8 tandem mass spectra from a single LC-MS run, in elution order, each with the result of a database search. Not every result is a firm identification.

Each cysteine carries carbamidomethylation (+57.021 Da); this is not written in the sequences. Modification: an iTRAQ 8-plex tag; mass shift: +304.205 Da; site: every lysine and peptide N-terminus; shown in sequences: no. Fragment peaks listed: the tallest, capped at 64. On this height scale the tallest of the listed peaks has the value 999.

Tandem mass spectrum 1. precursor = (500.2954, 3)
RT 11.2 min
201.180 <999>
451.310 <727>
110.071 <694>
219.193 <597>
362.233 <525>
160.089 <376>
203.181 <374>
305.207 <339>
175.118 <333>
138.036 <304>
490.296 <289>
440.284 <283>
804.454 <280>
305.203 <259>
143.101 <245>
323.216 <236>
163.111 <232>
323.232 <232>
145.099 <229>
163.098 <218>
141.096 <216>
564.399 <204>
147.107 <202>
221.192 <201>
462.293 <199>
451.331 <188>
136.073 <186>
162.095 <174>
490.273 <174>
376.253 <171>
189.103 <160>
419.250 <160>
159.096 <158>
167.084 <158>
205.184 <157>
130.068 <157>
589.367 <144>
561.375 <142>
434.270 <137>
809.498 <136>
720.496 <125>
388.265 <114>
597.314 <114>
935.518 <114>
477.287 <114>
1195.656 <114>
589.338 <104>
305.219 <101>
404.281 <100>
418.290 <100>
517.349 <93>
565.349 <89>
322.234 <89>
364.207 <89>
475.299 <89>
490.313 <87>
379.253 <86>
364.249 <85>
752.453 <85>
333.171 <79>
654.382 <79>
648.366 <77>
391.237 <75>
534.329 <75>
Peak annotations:
y1 +K	451.31
y2 +I	564.40
y4 +GM	752.45
y5 +G	809.50
b1 +G	362.23
b2 +Q	490.30
b3 +V	589.37
b6 +TGG	804.45
a2	462.29
a3	561.38
Best match: GQVTGGMIK
How sure: 90%
Other candidates: none close
Chemical formula: C51[13C]14H115N17[15N]2O18S
Bond coverage: 8 of 8

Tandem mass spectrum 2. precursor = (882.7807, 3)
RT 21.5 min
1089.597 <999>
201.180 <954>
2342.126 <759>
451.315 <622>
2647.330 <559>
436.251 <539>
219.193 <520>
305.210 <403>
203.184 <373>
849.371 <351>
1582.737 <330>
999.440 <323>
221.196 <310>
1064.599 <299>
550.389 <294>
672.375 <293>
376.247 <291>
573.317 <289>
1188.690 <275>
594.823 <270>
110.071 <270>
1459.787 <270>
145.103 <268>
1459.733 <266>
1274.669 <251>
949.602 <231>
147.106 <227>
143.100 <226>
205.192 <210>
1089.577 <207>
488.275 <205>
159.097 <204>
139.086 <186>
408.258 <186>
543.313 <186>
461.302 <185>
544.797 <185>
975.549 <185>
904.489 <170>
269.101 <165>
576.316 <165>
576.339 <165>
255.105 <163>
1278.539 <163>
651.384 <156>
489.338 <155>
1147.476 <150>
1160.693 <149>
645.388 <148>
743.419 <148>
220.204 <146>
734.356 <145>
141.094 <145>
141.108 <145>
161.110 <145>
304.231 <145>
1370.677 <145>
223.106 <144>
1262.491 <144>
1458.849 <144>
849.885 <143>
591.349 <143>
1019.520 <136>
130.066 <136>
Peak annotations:
y1 +K	451.32
y2 +V	550.39
y6	1064.60
b1 +M	436.25
b2 +H	573.32
b3 +V	672.38
b9++	734.36
a1	408.26
imm(H)	110.07
tag ion	305.21
Best match: MHVTMDRYENDWNVVK with an M+1 precursor
How sure: 75%
Other candidates: none close

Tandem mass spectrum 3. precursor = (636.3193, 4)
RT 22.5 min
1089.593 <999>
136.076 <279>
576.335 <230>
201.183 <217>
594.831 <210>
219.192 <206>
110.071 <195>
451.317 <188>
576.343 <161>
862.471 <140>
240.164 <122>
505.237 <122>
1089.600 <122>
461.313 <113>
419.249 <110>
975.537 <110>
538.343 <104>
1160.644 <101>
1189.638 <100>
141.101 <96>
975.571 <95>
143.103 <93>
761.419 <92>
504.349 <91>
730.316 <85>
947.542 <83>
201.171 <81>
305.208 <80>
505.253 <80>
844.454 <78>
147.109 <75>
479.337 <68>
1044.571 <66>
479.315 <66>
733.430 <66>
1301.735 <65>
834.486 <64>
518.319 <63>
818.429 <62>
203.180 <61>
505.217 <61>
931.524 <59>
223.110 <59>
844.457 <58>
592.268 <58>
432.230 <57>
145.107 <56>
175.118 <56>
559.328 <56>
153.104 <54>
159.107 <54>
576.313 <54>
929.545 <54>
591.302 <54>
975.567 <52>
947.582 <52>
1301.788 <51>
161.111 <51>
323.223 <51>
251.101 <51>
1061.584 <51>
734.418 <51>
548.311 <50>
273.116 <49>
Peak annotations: -
Best match: no confident match

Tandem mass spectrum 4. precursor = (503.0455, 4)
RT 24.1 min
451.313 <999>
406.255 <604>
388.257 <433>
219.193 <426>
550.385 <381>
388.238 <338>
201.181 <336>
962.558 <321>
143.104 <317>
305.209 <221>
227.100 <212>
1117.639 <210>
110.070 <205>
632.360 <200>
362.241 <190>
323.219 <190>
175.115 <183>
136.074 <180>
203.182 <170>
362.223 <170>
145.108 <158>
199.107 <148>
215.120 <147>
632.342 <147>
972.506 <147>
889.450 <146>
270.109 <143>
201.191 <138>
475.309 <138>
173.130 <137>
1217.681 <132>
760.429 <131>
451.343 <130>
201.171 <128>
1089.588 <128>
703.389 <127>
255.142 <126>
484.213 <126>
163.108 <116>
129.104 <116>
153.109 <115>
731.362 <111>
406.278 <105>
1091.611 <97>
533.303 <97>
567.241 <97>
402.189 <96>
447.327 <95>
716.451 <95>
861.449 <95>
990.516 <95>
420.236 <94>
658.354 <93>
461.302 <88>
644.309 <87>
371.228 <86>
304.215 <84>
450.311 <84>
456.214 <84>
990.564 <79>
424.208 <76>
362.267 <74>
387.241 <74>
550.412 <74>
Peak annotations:
y1 +K	451.31
y2 +V	550.39
b1 +T	406.26
b3 +PE	632.36
b4 +A	703.39
b5 +G	760.43
b6 +E	889.45
b7 +T	990.52
b8 +V	1089.59
b7-H2O	972.51
int. SGLL	371.23
tag ion	305.21
Best match: TPEAGETVSGLLVK
How sure: 95%
Other candidates: none close
Chemical formula: C75[13C]14H153N21[15N]2O28
Bond coverage: 9 of 13

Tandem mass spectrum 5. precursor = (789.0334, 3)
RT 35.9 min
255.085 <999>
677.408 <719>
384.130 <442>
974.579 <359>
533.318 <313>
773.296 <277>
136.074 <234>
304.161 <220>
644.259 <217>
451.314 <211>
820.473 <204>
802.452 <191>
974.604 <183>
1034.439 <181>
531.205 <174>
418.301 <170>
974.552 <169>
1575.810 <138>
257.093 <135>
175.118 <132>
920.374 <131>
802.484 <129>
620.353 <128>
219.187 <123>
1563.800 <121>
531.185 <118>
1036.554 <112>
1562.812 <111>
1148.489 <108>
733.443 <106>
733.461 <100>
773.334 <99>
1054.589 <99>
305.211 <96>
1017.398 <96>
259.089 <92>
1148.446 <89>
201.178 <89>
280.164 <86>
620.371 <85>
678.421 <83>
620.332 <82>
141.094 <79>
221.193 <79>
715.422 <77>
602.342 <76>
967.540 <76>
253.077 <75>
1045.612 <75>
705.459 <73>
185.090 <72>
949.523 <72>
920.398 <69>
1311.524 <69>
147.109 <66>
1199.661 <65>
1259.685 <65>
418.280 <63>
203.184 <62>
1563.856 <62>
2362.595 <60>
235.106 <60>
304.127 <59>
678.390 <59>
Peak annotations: -
Best match: unidentified

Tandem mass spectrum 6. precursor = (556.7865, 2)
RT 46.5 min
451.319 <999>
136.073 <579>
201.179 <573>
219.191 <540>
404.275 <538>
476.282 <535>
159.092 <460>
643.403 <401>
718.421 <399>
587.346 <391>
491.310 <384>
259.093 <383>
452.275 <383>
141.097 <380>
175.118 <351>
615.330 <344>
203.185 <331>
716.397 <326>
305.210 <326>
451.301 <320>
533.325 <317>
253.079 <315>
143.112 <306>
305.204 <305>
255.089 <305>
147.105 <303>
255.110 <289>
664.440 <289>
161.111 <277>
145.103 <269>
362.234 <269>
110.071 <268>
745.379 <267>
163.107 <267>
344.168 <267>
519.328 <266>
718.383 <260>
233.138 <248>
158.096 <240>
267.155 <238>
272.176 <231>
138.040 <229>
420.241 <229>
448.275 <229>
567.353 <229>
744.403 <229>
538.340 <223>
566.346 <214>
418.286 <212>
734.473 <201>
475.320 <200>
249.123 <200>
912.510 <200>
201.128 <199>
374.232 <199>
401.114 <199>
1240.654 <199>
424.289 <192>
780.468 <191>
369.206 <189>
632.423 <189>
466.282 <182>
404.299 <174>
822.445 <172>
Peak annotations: -
Best match: no reliable match

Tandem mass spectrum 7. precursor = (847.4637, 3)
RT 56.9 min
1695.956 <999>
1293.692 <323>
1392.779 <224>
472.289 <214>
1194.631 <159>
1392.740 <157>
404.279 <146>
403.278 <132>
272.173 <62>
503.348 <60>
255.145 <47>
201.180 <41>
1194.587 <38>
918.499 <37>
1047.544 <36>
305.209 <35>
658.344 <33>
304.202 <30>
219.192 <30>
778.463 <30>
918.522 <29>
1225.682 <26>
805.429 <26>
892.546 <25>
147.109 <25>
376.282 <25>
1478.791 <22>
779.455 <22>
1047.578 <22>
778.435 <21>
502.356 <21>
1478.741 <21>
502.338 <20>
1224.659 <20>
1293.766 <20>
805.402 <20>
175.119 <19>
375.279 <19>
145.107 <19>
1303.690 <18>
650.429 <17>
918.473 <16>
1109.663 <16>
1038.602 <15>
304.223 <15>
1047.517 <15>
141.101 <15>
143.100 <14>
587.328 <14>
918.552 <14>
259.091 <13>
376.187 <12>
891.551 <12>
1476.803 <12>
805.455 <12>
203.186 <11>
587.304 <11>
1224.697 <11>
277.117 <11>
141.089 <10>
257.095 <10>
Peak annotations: -
Best match: none found

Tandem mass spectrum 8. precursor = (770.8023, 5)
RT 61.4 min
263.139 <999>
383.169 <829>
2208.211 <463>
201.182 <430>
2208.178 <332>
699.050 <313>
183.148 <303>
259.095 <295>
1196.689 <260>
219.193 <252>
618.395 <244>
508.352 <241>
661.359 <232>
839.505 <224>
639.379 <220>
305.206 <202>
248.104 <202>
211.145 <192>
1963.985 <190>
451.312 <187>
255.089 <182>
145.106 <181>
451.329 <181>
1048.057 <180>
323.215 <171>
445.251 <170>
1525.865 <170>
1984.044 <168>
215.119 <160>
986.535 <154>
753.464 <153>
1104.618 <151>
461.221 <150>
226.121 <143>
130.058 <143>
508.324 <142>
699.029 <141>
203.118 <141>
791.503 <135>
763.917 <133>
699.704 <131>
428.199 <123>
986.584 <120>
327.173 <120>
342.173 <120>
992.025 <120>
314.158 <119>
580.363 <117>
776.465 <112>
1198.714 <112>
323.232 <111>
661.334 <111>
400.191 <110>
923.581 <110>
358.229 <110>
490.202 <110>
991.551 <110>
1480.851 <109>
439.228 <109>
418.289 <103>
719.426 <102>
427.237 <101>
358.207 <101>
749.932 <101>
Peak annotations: -
Best match: not identified

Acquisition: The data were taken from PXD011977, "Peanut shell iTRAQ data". The sample was taken from Arachis hypogaea. Proteolysis: trypsin. Recorded on TripleTOF 5600.